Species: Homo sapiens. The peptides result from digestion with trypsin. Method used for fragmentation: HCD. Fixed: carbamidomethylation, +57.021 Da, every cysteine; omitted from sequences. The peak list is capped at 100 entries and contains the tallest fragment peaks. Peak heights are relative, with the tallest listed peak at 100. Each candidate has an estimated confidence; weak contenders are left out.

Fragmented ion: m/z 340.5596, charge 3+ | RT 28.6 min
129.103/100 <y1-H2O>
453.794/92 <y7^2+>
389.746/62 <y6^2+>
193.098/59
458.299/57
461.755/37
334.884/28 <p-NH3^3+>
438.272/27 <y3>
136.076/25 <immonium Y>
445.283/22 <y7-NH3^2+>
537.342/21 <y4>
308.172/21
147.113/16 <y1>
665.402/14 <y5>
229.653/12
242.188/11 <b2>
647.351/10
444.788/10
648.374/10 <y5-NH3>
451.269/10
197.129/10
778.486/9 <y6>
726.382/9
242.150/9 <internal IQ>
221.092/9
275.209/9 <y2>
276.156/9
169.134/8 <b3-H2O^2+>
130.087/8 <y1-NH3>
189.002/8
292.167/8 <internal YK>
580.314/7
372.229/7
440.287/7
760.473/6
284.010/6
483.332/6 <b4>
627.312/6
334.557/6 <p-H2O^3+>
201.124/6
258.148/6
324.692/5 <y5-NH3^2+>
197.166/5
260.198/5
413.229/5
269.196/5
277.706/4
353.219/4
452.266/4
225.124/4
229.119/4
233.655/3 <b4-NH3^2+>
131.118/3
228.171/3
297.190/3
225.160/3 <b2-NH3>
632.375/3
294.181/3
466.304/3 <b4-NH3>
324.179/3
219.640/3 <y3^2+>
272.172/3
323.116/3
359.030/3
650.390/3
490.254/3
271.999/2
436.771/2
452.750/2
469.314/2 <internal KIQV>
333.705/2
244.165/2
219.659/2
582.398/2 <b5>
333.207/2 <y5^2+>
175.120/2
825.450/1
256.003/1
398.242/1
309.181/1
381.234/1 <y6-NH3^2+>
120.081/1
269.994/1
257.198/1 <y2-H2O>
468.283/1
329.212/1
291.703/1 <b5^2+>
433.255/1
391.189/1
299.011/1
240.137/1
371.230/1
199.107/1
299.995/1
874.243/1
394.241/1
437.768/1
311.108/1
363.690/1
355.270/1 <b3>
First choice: LKIQVYKK, 99%
Protein match: Protection of telomeres protein 1 (POT1, Q9NUX5)
Position in protein: 84-91
Taxon: Homo sapiens
Observed mass: 1018.657 Da
Residues the ladder does not order: none